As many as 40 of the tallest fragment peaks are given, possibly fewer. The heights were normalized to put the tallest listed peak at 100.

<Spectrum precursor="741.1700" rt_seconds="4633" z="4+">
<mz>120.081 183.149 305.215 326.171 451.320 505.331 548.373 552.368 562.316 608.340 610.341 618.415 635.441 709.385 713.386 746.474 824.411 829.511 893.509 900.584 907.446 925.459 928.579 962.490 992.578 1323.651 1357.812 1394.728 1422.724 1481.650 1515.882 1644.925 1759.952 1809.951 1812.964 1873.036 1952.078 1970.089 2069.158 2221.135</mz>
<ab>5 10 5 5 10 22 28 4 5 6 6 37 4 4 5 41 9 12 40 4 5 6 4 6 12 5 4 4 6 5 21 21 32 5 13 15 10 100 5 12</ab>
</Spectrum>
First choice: [+304.2071]-SLLQM[+15.9949]VPLDEGTSERPLQVPK[+304.2071]
Assignment confidence: 0.99
Mods: a TMTpro tag on the N-terminus, oxidation on M5 and a TMTpro tag on K21
Chemical formula: C118[13C]14H223N29[15N]4O40S
Monoisotopic mass: 2960.6502 Da
Error: +0.2 ppm
Explained intensity: 77%
Cleavages seen: 12 of 20
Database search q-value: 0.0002
Source protein: Inositol polyphosphate 5-phosphatase OCRL (Ocrl, D3ZGS3)
Taxon: Rattus norvegicus
Order not fixed by the main ion series: S1-L2, G11-T12, S13-V19
Peak annotations: y15 at 1970.09; b4 at 746.47; b5 at 893.51; b3 at 618.42; y13 at 1759.95; y2 at 548.37; b2 at 505.33; y11 at 1515.88; y12 at 1644.93; y14 at 1873.04; b6 at 992.58; b5-64 at 829.51; y15-18 at 1952.08; y1 at 451.32; y16 at 2069.16; int PLD at 326.17; intact tag at 305.22; b6-64 at 928.58; y9 at 1357.81

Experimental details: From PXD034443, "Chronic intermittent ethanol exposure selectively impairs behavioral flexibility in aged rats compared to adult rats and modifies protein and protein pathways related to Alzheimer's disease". The sample analysed here came from Rattus norvegicus. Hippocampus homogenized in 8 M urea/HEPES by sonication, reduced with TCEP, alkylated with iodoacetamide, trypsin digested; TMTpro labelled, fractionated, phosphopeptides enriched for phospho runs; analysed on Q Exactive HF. Sample details: material: hippocampus; time: aged (70 weeks old at start); tmt mix: ethanol gavage and water gavage rats; fraction: 6. The digest was prepared with trypsin. Source instrument: Q Exactive HF.